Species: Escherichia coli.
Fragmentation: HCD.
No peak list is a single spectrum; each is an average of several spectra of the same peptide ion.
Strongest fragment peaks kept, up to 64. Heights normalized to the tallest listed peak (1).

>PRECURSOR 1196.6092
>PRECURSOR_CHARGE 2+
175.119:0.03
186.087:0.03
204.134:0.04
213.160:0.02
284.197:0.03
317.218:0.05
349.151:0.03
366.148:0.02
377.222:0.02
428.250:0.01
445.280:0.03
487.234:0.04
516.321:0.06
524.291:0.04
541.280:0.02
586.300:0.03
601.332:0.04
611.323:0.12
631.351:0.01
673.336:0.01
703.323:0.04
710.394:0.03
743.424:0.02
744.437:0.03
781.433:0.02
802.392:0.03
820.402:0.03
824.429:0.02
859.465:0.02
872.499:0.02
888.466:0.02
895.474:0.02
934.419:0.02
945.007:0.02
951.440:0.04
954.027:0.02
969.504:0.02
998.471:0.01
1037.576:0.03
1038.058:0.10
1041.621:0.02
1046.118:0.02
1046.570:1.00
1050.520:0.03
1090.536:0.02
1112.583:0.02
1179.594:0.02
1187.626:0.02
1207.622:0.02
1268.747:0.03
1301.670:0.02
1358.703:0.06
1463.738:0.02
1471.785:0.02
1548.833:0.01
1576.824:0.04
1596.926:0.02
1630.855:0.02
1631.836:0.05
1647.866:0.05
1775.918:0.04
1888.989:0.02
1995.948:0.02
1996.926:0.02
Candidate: LVAIGC(+57.02)FC(+57.02)IGTNQVDLDAAAKR
Probability correct: 0.99
Formula: C102H170N30O32S2; Monoisotopic mass: 2391.2039 Da; Bonds covered: 12 of 21; Protein match: D-3-phosphoglycerate dehydrogenase (serA, P0A9T0); Organism: Escherichia coli; Order not shown by the fragments: L1-V2, G5-F7, T11-V14, A18-K21
Assigned peaks:
* 1358.703 = y13
* 516.321 = y5
* 1631.836 = y15
* 744.437 = y7
* 284.197 = b3
* 175.119 = y1
* 1995.948 = y18
* 1996.926 = y18 iso1
* 213.160 = b2
* 859.465 = y8
* 1471.785 = y14
* 1090.536 = y20²⁺
* 1301.670 = y12
* 631.351 = y6
* 998.471 = y18²⁺